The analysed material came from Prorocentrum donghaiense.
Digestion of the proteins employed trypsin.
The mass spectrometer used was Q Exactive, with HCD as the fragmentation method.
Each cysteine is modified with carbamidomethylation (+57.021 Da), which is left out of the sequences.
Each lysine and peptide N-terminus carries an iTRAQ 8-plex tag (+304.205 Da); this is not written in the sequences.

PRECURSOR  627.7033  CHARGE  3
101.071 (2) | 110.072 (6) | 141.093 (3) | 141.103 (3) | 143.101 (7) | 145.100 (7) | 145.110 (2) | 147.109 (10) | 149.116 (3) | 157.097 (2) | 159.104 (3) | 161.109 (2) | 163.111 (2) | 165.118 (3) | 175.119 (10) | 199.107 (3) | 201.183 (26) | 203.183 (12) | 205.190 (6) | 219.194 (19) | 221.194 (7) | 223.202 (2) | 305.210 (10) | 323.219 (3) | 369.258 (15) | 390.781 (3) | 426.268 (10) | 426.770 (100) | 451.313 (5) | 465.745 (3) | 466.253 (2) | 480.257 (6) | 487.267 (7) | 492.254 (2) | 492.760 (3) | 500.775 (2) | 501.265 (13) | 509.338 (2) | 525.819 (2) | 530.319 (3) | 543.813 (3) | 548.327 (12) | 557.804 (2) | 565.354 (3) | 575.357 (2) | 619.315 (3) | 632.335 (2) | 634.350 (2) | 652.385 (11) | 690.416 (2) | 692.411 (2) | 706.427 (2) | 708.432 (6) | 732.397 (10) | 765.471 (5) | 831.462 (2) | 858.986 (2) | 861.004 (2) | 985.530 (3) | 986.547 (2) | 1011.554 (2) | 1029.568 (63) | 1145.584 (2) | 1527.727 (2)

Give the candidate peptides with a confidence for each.
1) KDPTVITNTQR (prob. 0.98)

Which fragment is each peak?
y1 +R 175.119, y5 619.315, y6 +I 732.397, y7 +V 831.462, y9 +PT 1029.568, b1^2 +K 369.258, b2^2 +D 426.770, b4^2 +PT 525.819, b5^2 +V 575.357, y9-H2O 1011.554, int(PT) 199.107, immonium Q 101.071, whole tag 305.210

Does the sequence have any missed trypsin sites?
missed=1; after K1.

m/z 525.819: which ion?
It is b4^2 at m/z 525.819: the first 4 residues (KDPT), charge 2+.

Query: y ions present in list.
y1, y5, y6, y7 and y9.

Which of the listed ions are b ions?
b1, b2, b4 and b5.